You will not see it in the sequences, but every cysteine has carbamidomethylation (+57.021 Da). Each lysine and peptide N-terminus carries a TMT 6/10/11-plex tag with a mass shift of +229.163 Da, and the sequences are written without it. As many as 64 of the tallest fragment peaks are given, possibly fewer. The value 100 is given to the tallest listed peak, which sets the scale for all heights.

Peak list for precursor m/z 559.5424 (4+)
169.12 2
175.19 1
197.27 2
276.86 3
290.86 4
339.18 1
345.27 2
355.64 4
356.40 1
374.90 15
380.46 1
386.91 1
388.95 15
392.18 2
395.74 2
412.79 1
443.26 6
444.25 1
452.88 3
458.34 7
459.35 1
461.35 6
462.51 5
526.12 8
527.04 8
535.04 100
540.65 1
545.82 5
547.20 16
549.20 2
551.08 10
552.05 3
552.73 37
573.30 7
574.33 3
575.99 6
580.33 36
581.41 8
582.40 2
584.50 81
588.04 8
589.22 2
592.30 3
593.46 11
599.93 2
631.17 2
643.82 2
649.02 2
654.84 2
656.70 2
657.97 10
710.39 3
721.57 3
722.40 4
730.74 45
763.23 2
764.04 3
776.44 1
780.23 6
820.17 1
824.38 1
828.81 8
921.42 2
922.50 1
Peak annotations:
mz,ion
345.27,y3 +AVR
458.34,y4 +I
573.30,y5 +D
710.39,y6 +H
921.42,y8 +PN
461.35,y8(2+)
535.04,y9(2+) +F
730.74,y12(2+) +FED
552.73,y14(3+) +PV
443.26,b2 +VN
580.33,b3 +H
388.95,b5(2+) +PV
584.50,b8(2+) +FED
657.97,b9(2+) +F
593.46,b13(3+)
444.25,b2 isotope
459.35,y4 isotope
574.33,y5 isotope
581.41,b3 isotope
922.50,y8 isotope
Potential peptides:
1. VNHPVFEDFPNHDIAVR [0.99]
Modified residues: only the fixed ones; Molecular formula: C99[13C]4H152N27[15N]O28; Monoisotopic mass: 2234.1435 Da; Precursor error: -1.4 ppm; Matched intensity: 70%; Bond coverage: 9 of 16; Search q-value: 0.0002; Protein's organism: Paratrimastix pyriformis

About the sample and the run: Derived from Paratrimastix pyriformis. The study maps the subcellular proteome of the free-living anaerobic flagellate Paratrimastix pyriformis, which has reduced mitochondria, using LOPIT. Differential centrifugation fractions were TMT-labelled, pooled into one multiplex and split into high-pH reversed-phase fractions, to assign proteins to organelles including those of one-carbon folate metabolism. Sample details: material: cells; tmt channels: differential centrifugation subcellular fractions (LOPIT). Digest: trypsin. Fragmentation was carried out by CID, with Orbitrap Fusion as the instrument. Fragments were measured at unit resolution, so match them within 0.5 m/z.